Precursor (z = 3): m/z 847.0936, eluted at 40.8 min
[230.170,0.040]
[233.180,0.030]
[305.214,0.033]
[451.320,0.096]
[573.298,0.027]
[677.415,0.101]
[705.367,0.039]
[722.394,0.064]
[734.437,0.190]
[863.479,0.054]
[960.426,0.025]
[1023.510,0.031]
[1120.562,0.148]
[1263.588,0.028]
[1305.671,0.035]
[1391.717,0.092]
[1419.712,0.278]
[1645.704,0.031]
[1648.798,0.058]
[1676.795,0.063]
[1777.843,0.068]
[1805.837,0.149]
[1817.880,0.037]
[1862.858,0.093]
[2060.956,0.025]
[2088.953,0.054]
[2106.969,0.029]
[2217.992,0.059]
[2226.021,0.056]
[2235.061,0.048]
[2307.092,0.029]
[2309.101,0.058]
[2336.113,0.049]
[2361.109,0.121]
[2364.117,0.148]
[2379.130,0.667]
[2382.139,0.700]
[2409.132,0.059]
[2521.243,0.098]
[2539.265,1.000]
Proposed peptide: [TMTpro]-TC[Carbamidomethyl]RPPQFGGNPC[Carbamidomethyl]EGPEK[TMTpro]
Conf.: almost certain, 99%
Alternatives: n/a
Modifications: a TMTpro tag on the N-terminus, carbamidomethylation on C2, carbamidomethylation on C12 and a TMTpro tag on K17; Theoretical neutral mass: 2538.2605 Da; Mass error: -0.6 ppm; Backbone bonds with an ion: 8 of 16; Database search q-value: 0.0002; Residues the ladder does not order: T1-R3, P4-G9, P15-E16
Assigned peaks:
305.214	cleaved tag
451.320	y1
677.415	y3
705.367	b3-NH3
722.394	b3
734.437	y4
863.479	y5
1023.510	y6
1120.562	y7
1305.671	b9
1391.717	a10
1419.712	b10
1648.798	a12
1676.795	b12
1777.843	a13
1805.837	b13
1817.880	y14
1862.858	b14
2060.956	a16
2088.953	b16
2539.265	prec

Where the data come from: The specimen is from Rattus norvegicus. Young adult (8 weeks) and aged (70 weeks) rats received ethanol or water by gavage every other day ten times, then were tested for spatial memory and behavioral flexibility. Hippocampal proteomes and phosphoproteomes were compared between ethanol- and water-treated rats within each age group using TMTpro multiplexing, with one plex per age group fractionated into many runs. Sample conditions: material: hippocampus; time: aged (70 weeks old at start); tmt mix: ethanol gavage and water gavage rats; fraction: 1. Digestion was done with trypsin. The experiment used Q Exactive HF as its mass spectrometer.